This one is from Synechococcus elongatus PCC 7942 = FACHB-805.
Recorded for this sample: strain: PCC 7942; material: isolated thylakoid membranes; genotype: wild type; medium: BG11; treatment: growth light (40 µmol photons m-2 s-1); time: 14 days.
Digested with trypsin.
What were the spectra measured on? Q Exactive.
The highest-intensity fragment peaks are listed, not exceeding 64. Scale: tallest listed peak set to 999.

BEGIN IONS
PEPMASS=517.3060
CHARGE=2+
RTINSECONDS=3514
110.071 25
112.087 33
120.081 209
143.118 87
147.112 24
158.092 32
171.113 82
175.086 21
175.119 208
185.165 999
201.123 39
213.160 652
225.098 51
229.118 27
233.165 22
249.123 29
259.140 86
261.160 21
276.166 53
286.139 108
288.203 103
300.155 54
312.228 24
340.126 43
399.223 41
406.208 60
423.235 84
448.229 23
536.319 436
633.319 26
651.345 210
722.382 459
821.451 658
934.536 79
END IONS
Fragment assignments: 175.119 [y1 +R] | 276.166 [y2 +T] | 423.235 [y3 +F] | 536.319 [y4 +L] | 651.345 [y5 +D] | 722.382 [y6 +A] | 821.451 [y7 +V] | 934.536 [y8 +L] | 213.160 [b2 +VL] | 312.228 [b3 +V] | 158.092 [y1-17] | 259.140 [y2-17] | 406.208 [y3-17] | 185.165 [a2] | 143.118 [VA-28 internal] | 171.113 [VA internal] | 201.123 [DL-28 internal] | 229.118 [DL internal] | 233.165 [LF-28 internal] | 249.123 [FT internal] | 261.160 [LF internal] | 286.139 [VAD internal] | 300.155 [ADL internal] | 399.223 [LVAD internal] | 112.087 [imm(R-17)] | 120.081 [imm(F)]
Top candidate: VLVADLFTR (99%)
Elemental formula: C48H80N12O13 | Calculated mass: 1032.5968 Da | Precursor error: +0.6 ppm | Backbone bonds with an ion: 8 of 8 | Source protein: DUF4214 domain-containing protein (Synpcc7942_1128, Q31P61) | Taxon: Synechococcus elongatus | Observed mass: 1032.597 Da | Residues the ladder does not order: none